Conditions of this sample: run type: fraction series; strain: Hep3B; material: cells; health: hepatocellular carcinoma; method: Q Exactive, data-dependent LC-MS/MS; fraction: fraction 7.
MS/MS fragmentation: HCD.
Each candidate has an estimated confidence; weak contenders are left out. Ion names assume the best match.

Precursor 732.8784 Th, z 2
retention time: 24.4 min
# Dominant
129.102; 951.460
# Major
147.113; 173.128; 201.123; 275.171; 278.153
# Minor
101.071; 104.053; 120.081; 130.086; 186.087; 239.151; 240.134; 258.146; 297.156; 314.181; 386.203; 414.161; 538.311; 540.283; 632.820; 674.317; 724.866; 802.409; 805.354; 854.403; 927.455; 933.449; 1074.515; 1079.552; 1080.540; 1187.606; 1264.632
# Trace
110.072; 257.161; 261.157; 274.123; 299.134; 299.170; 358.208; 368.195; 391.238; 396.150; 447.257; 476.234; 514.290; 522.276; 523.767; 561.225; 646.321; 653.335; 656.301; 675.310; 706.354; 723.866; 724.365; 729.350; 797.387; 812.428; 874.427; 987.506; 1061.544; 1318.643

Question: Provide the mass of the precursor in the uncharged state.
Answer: It is 1463.742 Da, since (m/z − 1.00728) × 2 gives that value.

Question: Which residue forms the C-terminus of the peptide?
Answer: Lysine, i.e. K.

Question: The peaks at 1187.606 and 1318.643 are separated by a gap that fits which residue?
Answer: The spacing of 131.037 matches methionine (M), whose residue mass is 131.040.

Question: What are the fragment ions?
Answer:
imm(Q): 101.071
imm(M): 104.053
imm(F): 120.081
y1-18: 129.102
y1-17: 130.086
y1: 147.113
a2: 173.128
GQ internal: 186.087
b2: 201.123
b3-18: 240.134
QK internal: 257.161
b3: 258.146
FL internal: 261.157
y2: 278.153
PGGS internal: 299.134
LGQ internal: 299.170
GQK internal: 314.181
a4: 358.208
b4-18: 368.195
b4: 386.203
y3: 391.238
PGGSD internal: 414.161
y9^2+: 476.234
y4: 538.311
y10^2+: 540.283
y12^2+: 632.820
y5: 653.335
p-18^2+: 723.866
p-17^2+: 724.365
y7: 797.387
b9: 812.428
y8: 854.403
b10: 927.455
y9-18: 933.449
y9: 951.460
y10-18: 1061.544
b11: 1074.515
y10: 1079.552
b12: 1187.606
y12: 1264.632
b13: 1318.643

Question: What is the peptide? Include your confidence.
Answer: SLGQKPGGSDFLMK
P(correct): 99%

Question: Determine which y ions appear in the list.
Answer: y1, y2, y3, y4, y5, y7, y8, y9, y10 and y12.

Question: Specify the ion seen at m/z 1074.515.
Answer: The peak at m/z 1074.515 is the ion b11, which here means the first 11 residues (SLGQKPGGSDF), charge 1+.

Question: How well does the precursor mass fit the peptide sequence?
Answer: The computed m/z is 732.8794; the error is therefore -1.4 ppm.